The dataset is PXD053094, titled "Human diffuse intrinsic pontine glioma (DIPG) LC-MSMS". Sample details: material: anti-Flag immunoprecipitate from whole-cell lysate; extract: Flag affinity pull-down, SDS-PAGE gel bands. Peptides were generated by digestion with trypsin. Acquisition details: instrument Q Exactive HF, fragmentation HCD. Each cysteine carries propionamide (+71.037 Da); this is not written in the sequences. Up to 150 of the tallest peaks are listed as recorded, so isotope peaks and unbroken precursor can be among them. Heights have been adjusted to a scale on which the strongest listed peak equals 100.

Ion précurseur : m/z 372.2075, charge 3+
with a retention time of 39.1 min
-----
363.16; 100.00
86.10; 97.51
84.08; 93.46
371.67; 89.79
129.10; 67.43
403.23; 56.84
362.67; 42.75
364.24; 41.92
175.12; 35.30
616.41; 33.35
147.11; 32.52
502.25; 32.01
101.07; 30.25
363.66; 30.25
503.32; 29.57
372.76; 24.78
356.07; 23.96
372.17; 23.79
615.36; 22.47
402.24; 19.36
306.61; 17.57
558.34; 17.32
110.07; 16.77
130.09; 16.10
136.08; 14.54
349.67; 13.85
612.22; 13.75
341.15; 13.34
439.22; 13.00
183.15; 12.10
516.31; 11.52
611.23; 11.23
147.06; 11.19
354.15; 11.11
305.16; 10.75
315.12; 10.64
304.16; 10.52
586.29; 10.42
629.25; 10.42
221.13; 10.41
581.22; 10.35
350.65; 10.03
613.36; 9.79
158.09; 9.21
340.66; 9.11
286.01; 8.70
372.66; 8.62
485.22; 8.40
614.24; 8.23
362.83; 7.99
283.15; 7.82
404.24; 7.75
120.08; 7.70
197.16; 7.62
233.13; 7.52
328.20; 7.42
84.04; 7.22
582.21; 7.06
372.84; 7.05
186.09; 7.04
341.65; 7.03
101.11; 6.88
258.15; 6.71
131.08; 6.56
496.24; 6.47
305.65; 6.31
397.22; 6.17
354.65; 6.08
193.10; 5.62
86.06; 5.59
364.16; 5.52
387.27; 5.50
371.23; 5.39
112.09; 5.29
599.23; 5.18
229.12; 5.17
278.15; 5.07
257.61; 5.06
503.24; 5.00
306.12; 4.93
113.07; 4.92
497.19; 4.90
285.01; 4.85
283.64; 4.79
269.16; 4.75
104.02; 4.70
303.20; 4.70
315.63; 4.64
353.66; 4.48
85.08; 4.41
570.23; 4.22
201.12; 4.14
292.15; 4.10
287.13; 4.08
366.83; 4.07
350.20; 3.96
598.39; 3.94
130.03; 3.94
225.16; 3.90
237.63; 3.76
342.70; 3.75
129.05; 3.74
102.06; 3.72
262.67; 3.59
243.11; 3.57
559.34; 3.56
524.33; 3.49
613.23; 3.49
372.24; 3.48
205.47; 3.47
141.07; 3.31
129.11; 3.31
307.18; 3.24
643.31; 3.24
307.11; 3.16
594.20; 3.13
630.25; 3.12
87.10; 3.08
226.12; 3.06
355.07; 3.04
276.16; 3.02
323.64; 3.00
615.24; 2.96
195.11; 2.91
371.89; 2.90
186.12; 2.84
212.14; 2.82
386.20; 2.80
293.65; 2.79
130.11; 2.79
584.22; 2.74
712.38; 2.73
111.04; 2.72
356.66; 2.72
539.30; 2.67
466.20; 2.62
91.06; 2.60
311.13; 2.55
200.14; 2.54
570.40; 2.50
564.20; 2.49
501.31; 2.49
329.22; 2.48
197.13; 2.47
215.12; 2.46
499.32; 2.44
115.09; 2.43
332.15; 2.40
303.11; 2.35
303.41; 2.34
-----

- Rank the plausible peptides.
  KAQCPIVER [99%]

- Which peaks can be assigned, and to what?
  84.04 (Imm-E-H2O) | 84.08 (Imm-K-NH3) | 85.08 (Imm-K-NH3 M+1) | 86.10 (Imm-L/I) | 87.10 (Imm-L/I M+1) | 101.07 (Imm-Q) | 101.11 (a1) | 102.06 (Imm-E) | 112.09 (Imm-R-NH3) | 129.11 (Imm-R) | 158.09 (y1-NH3) | 175.12 (y1) | 200.14 (b2) | 243.11 (b4-NH3++) | 287.13 (y2-NH3) | 304.16 (y2) | 307.18 (y5++) | 328.20 (b3) | 386.20 (y3-NH3) | 397.22 (b7-H2O++) | 403.23 (y3) | 404.24 (y3 M+1) | 485.22 (b4-NH3) | 502.25 (b4) | 516.31 (y4) | 613.36 (y5) | 712.38 (b6)